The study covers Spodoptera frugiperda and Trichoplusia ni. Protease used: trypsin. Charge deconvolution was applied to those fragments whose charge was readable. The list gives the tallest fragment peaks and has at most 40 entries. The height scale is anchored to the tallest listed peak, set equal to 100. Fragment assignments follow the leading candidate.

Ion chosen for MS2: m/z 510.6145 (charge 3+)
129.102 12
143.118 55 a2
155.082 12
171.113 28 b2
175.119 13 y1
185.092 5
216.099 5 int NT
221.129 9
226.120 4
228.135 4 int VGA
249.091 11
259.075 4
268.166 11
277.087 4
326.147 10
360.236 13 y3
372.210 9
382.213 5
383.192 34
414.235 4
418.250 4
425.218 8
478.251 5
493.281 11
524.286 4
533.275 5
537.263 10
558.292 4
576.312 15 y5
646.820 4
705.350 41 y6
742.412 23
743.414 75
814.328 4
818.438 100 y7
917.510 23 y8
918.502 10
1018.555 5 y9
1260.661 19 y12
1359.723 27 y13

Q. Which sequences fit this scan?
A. AVVGANTVIETDGKR (firm, 99%)

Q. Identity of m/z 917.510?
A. Peak at m/z 917.510, assigned y8: the last 8 residues (VIETDGKR), charge 1+.

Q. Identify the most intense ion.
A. For m/z 818.438, the assignment is y7: the last 7 residues (IETDGKR), charge 1+.

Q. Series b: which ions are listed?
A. b2.

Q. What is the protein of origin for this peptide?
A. Septin-7 isoform X1 (LOC113496464, A0A7E5VT68, Trichoplusia ni), residues 493 to 507.